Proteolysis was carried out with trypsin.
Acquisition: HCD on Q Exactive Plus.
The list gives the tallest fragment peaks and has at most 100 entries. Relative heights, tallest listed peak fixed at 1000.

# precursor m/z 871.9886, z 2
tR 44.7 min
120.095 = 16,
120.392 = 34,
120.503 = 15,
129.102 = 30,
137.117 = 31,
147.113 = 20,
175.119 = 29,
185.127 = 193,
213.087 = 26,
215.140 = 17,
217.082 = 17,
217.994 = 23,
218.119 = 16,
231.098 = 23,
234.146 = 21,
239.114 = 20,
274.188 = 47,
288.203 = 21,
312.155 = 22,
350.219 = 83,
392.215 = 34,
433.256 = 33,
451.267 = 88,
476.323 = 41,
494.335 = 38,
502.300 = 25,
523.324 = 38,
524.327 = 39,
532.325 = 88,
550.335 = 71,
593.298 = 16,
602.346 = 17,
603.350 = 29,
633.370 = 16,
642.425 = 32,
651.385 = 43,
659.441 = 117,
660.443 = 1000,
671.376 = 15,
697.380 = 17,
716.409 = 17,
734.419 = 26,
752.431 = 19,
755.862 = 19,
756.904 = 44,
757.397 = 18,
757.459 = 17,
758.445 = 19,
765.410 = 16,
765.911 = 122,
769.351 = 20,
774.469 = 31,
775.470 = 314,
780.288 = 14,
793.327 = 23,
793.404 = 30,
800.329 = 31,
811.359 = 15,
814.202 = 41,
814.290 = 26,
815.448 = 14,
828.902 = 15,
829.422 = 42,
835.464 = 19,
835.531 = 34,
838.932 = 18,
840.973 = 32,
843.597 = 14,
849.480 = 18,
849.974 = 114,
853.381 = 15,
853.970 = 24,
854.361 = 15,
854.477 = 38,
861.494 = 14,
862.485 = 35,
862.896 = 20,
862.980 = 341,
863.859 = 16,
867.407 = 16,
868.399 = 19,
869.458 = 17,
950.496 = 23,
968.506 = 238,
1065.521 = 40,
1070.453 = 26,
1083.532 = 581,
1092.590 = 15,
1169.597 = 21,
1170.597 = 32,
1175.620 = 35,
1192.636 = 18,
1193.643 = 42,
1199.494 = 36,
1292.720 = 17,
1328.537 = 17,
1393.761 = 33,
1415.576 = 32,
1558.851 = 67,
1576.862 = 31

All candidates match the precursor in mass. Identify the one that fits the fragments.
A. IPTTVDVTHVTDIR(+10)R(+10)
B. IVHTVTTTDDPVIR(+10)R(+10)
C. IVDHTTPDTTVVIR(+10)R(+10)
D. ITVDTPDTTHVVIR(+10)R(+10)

B, namely IVHTVTTTDDPVIR(+10)R(+10).

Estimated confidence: secure, 99%
Peak assignments:
185.127,y1
213.087,DP internal
217.082,TD internal
239.114,HT internal
312.155,DPV internal
350.219,b3
433.256,b4-H2O
451.267,b4
476.323,PVIR(+10) internal
532.325,b5-H2O
550.335,b5
633.370,b6-H2O
651.385,b6
660.443,y5
697.380,y12++
734.419,b7-H2O
752.431,b7
756.904,y13-H2O++
757.397,y13-NH3++
757.459,y6-H2O
758.445,y6-NH3
765.911,y13++
775.470,y6
815.448,y14++
835.464,b8-H2O
862.980,parent-H2O++
950.496,b9-H2O
968.506,b9
1065.521,b10-H2O
1083.532,b10
1092.590,y9
1175.620,y10-H2O
1193.643,y10
1292.720,y11
1393.761,y12
1558.851,b14